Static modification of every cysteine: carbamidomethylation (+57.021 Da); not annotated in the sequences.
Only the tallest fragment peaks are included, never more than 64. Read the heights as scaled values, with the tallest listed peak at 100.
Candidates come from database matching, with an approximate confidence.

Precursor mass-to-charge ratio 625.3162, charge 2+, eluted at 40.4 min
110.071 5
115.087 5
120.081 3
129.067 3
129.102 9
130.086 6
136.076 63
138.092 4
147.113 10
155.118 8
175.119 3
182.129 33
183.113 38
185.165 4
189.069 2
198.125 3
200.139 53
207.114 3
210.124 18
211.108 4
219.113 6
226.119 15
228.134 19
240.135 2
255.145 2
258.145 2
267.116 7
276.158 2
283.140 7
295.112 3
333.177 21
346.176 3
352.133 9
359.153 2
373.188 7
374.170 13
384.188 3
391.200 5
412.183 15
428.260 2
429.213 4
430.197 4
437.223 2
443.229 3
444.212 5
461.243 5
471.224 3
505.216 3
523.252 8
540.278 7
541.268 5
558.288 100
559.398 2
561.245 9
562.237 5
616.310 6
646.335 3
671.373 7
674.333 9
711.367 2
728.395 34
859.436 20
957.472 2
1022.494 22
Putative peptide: QVYMGLPQGEK
Certainty: 0.99
Could also be: none close
Modifications: none
Chemical formula: C55H88N14O17S
Theoretical neutral mass: 1248.6173 Da
Share of listed intensity explained: 77%
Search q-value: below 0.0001
Protein: Glutamine synthetase (GLUL, G1SW00)
Residues the ladder does not order: Q1-V2, P7-Q8
Fragment annotation: [(147.113, "y1 +K"), (276.158, "y2 +E"), (333.177, "y3 +G"), (558.288, "y5 +PQ"), (671.373, "y6 +L"), (728.395, "y7 +G"), (859.436, "y8 +M"), (1022.494, "y9 +Y"), (228.134, "b2 +QV"), (391.200, "b3 +Y"), (129.102, "y1-18"), (130.086, "y1-17"), (258.145, "y2-18"), (443.229, "y4-18"), (444.212, "y4-17"), (540.278, "y5-18"), (541.268, "y5-17"), (711.367, "y7-17"), (210.124, "b2-18"), (211.108, "b2-17"), (373.188, "b3-18"), (374.170, "b3-17"), (505.216, "b4-17"), (561.245, "b5-18"), (562.237, "b5-17"), (674.333, "b6-18"), (200.139, "a2"), (616.310, "prec-18(2+)"), (189.069, "MG internal"), (198.125, "PQ-28 internal"), (226.119, "PQ internal"), (267.116, "YM-28 internal"), (283.140, "PQG internal"), (295.112, "YM internal"), (352.133, "YMG internal"), (412.183, "PQGE internal"), (136.076, "Y immonium")]

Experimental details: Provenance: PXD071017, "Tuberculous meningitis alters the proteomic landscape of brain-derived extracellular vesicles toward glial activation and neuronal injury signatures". The sample was taken from Oryctolagus cuniculus. The sample: material: brain-derived extracellular vesicles. The digesting enzyme was trypsin. Acquired on Orbitrap Exploris 240.